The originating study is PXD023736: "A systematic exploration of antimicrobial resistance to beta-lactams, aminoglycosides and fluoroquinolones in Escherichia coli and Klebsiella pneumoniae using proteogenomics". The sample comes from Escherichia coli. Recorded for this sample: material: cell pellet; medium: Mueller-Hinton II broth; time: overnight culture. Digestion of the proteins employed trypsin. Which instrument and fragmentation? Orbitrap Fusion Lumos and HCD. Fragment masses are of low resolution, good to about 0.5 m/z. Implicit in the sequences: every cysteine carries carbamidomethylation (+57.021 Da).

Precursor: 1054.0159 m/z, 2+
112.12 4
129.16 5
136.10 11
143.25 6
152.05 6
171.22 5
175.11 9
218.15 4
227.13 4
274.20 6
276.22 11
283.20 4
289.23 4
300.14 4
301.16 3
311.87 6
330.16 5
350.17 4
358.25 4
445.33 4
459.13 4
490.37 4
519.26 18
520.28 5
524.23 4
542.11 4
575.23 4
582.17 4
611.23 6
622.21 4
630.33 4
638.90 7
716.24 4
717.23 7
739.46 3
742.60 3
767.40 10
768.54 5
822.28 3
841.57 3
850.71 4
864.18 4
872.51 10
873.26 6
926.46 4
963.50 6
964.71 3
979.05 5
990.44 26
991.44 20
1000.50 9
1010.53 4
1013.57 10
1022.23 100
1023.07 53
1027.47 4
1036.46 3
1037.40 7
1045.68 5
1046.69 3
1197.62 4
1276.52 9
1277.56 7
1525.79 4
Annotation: y1 = 175.11, y2 = 276.22, y4 = 519.26, b2 = 171.22, b3 = 300.14, b6 = 611.23, b7 = 767.40, b11 = 1197.62, a2 = 143.25, a7 = 739.46, y4 13C = 520.28, b7 13C = 768.54
Candidate: GLETPLRPPVHEM(+15.99)DNETR [90%]
PTMs: oxidation on M13; Chemical formula: C88H143N27O31S; Share of listed intensity explained: 16%; Cleavages seen: 8 of 17; Organism: Escherichia coli; Order not fixed by the main ion series: G1-L2, T4-L6, P8-H11, E12-D14, N15-E16